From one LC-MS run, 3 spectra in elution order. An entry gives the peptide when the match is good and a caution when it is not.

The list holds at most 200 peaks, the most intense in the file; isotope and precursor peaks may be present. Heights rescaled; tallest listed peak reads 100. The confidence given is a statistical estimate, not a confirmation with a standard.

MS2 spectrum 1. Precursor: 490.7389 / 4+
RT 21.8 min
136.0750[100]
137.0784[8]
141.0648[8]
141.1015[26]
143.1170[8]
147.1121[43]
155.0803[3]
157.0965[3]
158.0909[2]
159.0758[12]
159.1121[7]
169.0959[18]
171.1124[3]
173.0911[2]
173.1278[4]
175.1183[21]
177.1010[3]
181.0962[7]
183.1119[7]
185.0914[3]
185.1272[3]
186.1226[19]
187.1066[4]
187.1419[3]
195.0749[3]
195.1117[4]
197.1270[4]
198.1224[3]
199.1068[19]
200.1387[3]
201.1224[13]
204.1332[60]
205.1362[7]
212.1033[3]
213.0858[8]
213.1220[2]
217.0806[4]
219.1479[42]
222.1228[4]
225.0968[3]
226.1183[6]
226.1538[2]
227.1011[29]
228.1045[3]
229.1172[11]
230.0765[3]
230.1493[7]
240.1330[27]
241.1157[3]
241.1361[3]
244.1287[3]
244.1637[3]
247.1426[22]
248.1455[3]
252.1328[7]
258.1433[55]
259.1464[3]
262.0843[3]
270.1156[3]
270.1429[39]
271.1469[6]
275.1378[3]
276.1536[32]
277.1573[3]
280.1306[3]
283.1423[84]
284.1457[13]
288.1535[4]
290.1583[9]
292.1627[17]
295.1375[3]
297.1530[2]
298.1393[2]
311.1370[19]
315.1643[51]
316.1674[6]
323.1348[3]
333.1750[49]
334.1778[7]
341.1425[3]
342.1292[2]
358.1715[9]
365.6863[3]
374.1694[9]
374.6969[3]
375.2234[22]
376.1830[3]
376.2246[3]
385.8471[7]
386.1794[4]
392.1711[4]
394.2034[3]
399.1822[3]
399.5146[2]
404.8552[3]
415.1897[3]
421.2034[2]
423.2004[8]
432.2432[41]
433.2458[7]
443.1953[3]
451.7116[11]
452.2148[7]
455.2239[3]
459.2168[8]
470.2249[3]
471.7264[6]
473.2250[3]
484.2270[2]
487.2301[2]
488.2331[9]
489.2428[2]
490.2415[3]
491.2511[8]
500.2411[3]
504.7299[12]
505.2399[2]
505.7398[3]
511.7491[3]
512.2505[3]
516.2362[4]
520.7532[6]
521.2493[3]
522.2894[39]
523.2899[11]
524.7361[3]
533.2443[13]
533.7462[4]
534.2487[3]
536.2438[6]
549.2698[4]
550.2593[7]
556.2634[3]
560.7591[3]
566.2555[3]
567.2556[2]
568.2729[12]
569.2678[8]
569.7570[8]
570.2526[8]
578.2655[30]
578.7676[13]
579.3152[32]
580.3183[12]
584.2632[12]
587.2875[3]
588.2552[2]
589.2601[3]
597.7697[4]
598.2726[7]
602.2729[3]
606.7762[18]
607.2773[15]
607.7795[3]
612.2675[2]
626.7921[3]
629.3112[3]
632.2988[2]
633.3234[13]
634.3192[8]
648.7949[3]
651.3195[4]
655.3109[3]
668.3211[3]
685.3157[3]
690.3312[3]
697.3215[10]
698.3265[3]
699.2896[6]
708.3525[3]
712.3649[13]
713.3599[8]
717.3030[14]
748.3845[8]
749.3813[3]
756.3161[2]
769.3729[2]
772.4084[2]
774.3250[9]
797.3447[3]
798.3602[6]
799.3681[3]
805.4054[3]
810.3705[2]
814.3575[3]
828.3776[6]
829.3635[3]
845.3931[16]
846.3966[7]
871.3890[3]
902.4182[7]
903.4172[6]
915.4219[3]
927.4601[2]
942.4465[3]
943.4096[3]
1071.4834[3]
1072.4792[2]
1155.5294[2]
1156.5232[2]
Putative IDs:
- FYKEETKND(+57.02)PEFVEK (0.60)
- FYKEETKNDPEFVE(+57.02)K (0.05)
Peak assignments, assuming the first:
* 136.0750 = immonium Y
* 137.0784 = immonium Y 13C
* 147.1121 = y1+
* 258.1433 = y2-H2O+
* 259.1464 = y2-H2O+ 13C
* 276.1536 = y2+
* 277.1573 = y2+ 13C
* 283.1423 = a2+
* 284.1457 = a2+ 13C
* 311.1370 = b2+
* 358.1715 = internal EFV-H2O
* 365.6863 = y6-H2O++
* 374.1694 = internal PEF
* 374.6969 = y6++
* 375.2234 = y3+
* 376.1830 = internal EFV
* 376.2246 = y3+ 13C
* 404.8552 = b9+++
* 415.1897 = internal KND(+57.02)
* 421.2034 = internal YKE
* 451.7116 = y7-H2O++
* 452.2148 = y7-H2O++ 13C
* 455.2239 = b7-NH3++
* 488.2331 = internal KEET
* 511.7491 = b8-H2O++
* 512.2505 = b8-H2O++ 13C
* 516.2362 = internal TKND(+57.02)
* 520.7532 = b8++
* 522.2894 = y4+
* 523.2899 = y4+ 13C
* 550.2593 = b4-H2O+
* 568.2729 = b4+
* 597.7697 = b9-H2O++
* 606.7762 = b9++
* 607.2773 = b9++ 13C
* 607.7795 = b9++ 13C2
* 633.3234 = y5-H2O+
* 697.3215 = b5+
* 698.3265 = b5+ 13C
* 748.3845 = y6+
* 749.3813 = y6+ 13C
* 798.3602 = b6+
* 799.3681 = b6+ 13C
* 902.4182 = y7-H2O+
* 903.4172 = y7-H2O+ 13C

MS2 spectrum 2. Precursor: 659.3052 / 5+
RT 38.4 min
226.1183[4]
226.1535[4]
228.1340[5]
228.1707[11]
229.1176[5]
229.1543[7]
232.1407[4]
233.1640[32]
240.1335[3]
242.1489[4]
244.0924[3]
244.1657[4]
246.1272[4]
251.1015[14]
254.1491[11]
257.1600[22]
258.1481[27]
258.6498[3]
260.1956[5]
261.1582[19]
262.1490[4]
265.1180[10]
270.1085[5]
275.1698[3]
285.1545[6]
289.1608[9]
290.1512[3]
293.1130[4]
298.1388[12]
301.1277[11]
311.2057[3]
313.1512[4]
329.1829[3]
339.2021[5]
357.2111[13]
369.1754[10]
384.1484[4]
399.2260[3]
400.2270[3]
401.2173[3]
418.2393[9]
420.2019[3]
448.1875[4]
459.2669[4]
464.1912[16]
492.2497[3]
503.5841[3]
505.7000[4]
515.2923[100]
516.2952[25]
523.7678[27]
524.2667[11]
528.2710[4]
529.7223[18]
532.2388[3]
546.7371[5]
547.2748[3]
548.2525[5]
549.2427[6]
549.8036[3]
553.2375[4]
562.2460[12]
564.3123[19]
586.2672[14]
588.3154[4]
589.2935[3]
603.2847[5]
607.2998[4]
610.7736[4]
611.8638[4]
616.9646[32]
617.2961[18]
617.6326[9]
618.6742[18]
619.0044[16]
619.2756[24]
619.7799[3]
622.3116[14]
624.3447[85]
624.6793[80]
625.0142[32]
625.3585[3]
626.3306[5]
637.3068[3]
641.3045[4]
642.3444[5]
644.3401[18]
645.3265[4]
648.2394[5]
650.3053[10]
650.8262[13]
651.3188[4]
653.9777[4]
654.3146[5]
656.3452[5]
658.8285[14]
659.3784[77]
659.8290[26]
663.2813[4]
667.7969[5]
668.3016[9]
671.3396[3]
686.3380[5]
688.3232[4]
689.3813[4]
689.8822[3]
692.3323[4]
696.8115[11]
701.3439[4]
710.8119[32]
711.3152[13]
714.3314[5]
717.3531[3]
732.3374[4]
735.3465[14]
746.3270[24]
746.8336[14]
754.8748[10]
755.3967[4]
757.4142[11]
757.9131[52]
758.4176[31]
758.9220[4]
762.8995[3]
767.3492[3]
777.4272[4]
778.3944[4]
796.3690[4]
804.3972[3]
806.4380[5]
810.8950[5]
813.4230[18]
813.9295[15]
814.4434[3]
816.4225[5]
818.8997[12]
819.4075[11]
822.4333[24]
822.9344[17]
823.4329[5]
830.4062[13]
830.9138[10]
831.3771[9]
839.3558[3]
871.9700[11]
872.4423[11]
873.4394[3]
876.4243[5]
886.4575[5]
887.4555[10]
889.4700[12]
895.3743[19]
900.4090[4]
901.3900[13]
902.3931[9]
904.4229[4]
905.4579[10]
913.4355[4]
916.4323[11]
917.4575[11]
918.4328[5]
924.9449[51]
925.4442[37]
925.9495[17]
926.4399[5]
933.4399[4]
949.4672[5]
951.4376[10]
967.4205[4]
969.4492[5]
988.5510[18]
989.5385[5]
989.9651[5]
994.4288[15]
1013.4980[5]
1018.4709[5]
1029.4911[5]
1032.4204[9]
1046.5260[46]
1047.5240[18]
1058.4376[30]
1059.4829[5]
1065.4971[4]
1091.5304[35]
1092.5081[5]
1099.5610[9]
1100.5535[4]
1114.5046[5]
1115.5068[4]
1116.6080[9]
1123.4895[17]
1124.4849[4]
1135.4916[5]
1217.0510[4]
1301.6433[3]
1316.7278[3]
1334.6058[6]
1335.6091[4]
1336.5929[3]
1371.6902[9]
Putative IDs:
- SNYYHPVGFSYEPDGAHANKD(+57.02)ELEPGVSR (0.30)
- SNYYHPVGFSYEPDGAHANK(+57.02)DELEPGVSR (0.05)
Peak assignments, assuming the first:
* 244.0924 = internal DGA
* 254.1491 = internal PVG
* 258.1481 = y5++
* 258.6498 = y5++ 13C
* 262.1490 = y2+
* 270.1085 = internal PDG
* 400.2270 = y4-H2O+
* 401.2173 = y4-NH3+
* 418.2393 = y4+
* 464.1912 = internal YYH
* 503.5841 = y13+++
* 515.2923 = y5+
* 516.2952 = y5+ 13C
* 549.2427 = internal PDGAHA
* 616.9646 = y17+++
* 617.2961 = y17+++ 13C
* 617.6326 = y17+++ 13C2
* 626.3306 = y6-H2O+
* 644.3401 = y6+
* 648.2394 = b5-NH3+
* 650.8262 = y11++
* 686.3380 = y12++
* 714.3314 = y19+++
* 754.8748 = y13++
* 757.4142 = y7+
* 818.8997 = y15++
* 819.4075 = y15++ 13C
* 876.4243 = y16++
* 886.4575 = y8+
* 900.4090 = b8-H2O+
* 901.3900 = b8-NH3+
* 902.3931 = b8-NH3+ 13C
* 916.4323 = y17-NH3++
* 924.9449 = y17++
* 925.4442 = y17++ 13C
* 925.9495 = y17++ 13C2
* 1114.5046 = y20++
* 1135.4916 = b10-NH3+
* 1371.6902 = y12+

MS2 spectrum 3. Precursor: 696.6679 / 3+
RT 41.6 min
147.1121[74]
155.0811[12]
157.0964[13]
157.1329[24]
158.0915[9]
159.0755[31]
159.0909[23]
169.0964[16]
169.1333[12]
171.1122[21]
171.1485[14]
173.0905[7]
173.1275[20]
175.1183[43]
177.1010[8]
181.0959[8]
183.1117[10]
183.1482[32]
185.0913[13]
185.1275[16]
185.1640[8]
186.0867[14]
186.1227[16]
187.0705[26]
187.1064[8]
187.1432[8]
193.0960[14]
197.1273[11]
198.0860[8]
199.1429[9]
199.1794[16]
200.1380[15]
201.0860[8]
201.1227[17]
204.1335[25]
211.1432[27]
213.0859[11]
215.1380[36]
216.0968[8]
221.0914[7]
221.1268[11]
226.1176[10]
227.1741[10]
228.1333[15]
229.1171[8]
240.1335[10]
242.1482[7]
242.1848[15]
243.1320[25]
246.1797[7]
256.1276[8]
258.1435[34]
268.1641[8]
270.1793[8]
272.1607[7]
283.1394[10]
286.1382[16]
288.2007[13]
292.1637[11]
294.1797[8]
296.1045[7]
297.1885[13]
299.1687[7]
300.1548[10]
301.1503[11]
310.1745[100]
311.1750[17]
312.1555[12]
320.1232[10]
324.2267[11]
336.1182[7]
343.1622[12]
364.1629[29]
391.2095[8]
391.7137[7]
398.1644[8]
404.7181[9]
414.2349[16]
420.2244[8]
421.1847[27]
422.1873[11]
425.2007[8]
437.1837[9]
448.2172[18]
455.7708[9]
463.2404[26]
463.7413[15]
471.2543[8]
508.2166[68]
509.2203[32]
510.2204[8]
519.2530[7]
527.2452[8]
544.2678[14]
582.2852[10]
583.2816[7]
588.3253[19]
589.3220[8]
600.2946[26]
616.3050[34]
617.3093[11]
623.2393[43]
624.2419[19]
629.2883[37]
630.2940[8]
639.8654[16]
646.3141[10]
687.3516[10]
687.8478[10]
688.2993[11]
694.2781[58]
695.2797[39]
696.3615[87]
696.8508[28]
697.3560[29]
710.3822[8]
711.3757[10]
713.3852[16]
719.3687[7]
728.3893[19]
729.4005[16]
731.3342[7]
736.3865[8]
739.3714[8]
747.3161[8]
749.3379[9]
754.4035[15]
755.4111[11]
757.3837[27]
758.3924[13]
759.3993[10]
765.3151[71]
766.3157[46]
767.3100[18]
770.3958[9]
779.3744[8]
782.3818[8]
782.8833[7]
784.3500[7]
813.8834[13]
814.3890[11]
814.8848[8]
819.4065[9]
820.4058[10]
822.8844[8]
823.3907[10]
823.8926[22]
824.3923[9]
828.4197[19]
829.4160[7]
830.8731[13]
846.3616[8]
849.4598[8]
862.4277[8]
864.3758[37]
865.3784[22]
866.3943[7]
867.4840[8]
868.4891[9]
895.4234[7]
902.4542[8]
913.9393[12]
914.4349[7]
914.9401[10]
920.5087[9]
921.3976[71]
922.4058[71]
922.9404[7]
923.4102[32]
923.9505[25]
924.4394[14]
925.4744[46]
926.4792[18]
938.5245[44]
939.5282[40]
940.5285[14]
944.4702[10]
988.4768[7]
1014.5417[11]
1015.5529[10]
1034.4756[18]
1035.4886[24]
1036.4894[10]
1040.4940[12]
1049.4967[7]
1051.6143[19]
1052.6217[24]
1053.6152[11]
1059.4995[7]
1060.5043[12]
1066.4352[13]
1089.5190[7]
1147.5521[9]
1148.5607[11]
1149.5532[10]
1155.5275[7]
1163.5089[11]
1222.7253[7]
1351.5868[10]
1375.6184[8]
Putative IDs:
- DAIKD(+57.02)IGYDDPAKGFDYK (0.70)
Peak assignments:
* 147.1121 = y1+
* 159.0755 = a2+
* 187.0705 = b2+
* 272.1607 = a3+
* 292.1637 = y2-H2O+
* 297.1885 = internal PAK
* 300.1548 = b3+
* 310.1745 = y2+
* 311.1750 = y2+ 13C
* 320.1232 = internal GFD
* 336.1182 = internal GYD
* 343.1622 = internal D(+57.02)IG
* 414.2349 = internal IKD(+57.02)
* 425.2007 = y3+
* 448.2172 = internal KGFD
* 463.2404 = y8++
* 463.7413 = y8++ 13C
* 471.2543 = internal KD(+57.02)IG
* 582.2852 = b5-H2O+
* 600.2946 = b5+
* 616.3050 = internal PAKGFD
* 617.3093 = internal PAKGFD 13C
* 629.2883 = y5+
* 630.2940 = y5+ 13C
* 713.3852 = b6+
* 739.3714 = y6-H2O+
* 757.3837 = y6+
* 758.3924 = y6+ 13C
* 759.3993 = y6+ 13C2
* 770.3958 = b7+
* 823.3907 = b15-H2O++
* 828.4197 = y7+
* 829.4160 = y7+ 13C
* 830.8731 = y14++
* 925.4744 = y8+
* 926.4792 = y8+ 13C
* 1040.4940 = y9+
* 1155.5275 = y10+
* 1163.5089 = b10+
* 1375.6184 = y12+

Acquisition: Derived from Phaeodactylum tricornutum. Conditions of this sample: material: cells. Digestion of the proteins employed trypsin. The instrument was Q Exactive Plus.